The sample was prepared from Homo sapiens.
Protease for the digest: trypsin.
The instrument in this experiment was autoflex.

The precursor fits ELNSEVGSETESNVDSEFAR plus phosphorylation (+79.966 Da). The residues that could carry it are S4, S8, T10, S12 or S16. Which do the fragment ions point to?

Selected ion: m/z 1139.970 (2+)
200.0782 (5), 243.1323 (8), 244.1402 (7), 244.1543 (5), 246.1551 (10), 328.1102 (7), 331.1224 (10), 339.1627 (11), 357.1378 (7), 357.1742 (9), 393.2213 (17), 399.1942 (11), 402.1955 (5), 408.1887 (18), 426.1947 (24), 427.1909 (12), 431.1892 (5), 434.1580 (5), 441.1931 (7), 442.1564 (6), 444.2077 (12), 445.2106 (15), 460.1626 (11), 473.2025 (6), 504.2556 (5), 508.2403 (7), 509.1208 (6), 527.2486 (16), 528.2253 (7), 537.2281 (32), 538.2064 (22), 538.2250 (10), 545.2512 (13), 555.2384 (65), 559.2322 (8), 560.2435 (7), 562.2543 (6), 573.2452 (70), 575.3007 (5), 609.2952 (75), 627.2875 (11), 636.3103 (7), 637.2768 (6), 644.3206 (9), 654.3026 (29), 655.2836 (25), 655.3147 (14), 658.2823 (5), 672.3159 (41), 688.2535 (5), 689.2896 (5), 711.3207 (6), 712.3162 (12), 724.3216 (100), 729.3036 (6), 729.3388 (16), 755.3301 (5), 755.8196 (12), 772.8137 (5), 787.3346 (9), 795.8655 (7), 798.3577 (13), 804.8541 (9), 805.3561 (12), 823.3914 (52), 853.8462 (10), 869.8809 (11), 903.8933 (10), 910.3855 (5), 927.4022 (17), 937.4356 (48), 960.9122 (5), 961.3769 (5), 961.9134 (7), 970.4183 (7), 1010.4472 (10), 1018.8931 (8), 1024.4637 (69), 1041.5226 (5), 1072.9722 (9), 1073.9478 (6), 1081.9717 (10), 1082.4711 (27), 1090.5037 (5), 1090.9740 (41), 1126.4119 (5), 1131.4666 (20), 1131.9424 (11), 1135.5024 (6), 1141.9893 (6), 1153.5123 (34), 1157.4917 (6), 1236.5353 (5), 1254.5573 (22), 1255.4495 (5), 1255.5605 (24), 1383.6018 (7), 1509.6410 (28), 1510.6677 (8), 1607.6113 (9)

ion(s): y11 at 1254.5573 and y12 at 1383.6018 | fits: S8 | does not fit: T10. When tested against b5 at 573.2452, b6 at 672.3159 and b7 at 729.3388, the placement at S8 holds and the placement at S4 does not. Putting the modification on S8 matches y9 at 1024.4637, y10 at 1153.5123 and y11 at 1254.5573; putting it on S12 does not. Answer: S8 (ELNSEVGS(ph)ETESNVDSEFAR).

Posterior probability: 99%
Peak assignments: 243.1323: b2; 246.1551: y2; 331.1224: NSE internal; 339.1627: b3-H2O; 357.1742: b3; 393.2213: y3; 426.1947: b4-H2O; 444.2077: b4; 504.2556: y4-H2O; 545.2512: a5; 555.2384: b5-H2O; 573.2452: b5; 609.2952: y5; 644.3206: a6; 654.3026: b6-H2O; 655.2836: b6-NH3; 672.3159: b6; 711.3207: b7-H2O; 712.3162: b7-NH3; 724.3216: y6; 729.3388: b7; 755.3301: y14-H3PO4^2; 798.3577: b8-H3PO4; 804.8541: y15-H3PO4^2; 805.3561: y15-H3PO4^2 M+1; 823.3914: y7; 853.8462: y15^2; 927.4022: b9-H3PO4; 937.4356: y8; 1018.8931: y18^2; 1024.4637: y9; 1090.9740: p-H3PO4^2; 1126.4119: b10; 1131.4666: p-NH3^2; 1135.5024: y10-H2O; 1153.5123: y10; 1157.4917: b11-H3PO4; 1236.5353: y11-H2O; 1254.5573: y11; 1255.4495: b11; 1255.5605: y11 M+1; 1383.6018: y12; 1509.6410: y14-H3PO4; 1607.6113: y14